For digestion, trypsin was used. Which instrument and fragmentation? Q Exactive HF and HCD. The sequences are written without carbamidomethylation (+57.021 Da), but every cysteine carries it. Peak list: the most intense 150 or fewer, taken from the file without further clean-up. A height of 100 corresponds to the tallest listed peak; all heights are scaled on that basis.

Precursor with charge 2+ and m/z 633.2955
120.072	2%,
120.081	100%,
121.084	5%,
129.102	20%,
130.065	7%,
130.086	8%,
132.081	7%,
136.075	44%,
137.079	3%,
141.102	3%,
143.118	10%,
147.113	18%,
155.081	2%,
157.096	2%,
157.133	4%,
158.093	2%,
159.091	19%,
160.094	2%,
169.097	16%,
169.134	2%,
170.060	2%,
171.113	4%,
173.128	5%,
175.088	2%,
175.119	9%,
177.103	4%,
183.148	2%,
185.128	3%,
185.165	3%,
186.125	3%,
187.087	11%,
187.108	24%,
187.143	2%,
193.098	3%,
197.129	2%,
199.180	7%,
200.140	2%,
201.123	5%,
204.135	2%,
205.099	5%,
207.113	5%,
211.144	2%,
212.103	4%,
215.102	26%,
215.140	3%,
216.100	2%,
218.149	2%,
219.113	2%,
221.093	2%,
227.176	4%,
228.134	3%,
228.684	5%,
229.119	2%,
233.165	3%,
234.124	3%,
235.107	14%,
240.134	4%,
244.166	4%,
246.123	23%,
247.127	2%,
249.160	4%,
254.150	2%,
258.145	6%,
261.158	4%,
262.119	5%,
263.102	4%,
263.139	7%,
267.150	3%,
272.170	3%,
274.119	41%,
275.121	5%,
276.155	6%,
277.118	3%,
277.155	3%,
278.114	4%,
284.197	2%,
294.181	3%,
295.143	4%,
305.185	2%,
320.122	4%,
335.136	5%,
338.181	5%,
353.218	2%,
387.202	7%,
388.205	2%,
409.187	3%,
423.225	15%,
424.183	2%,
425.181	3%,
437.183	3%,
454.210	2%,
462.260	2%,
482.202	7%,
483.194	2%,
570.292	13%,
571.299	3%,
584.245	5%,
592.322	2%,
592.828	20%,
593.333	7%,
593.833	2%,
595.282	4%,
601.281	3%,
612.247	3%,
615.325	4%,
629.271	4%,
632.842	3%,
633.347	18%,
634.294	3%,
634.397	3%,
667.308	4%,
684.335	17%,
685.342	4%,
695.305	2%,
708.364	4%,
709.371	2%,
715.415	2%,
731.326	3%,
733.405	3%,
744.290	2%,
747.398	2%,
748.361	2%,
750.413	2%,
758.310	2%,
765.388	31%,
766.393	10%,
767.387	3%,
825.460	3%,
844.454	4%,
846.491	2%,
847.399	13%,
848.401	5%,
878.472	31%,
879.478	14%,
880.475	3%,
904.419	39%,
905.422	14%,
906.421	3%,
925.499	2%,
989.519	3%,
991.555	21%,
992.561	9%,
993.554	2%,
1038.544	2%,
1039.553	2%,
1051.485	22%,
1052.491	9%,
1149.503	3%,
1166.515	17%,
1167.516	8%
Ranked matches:
* VDFGYNFFEK: firm, 99%
Mods: none; Elemental formula: C62H80N12O17; Calculated mass: 1264.5764 Da; Matched intensity: 48%; Bond coverage: 9 of 9
Ions assigned: y1 at 147.113; y2 at 276.155; y3 at 423.225; y4 at 570.292; y5 at 684.335; y6 at 847.399; y7 at 904.419; y8 at 1051.485; y9 at 1166.515; b2 at 215.102; y1-H2O at 129.102; y1-NH3 at 130.086; y2-H2O at 258.145; y5-NH3 at 667.308; a2 at 187.108; int FG-CO at 177.103; int GY-CO at 193.098; int FG at 205.099; int GY at 221.093; int NF-CO at 234.124; int DF-CO at 235.107; int NF at 262.119; int DF at 263.102; int FF-CO at 267.150; int FE at 277.118; int YN at 278.114; int FF at 295.143; int DFG at 320.122; int GYN at 335.136; int NFF at 409.187; int YNF at 425.181; int FGYN at 482.202; immonium F at 120.081; immonium Y at 136.075; immonium F isotope at 121.084; immonium Y isotope at 137.079; y4 isotope at 571.299; y5 isotope at 685.342; y6 isotope at 848.401; y7 isotope at 905.422; y7 2nd isotope at 906.421; y8 isotope at 1052.491; y9 isotope at 1167.516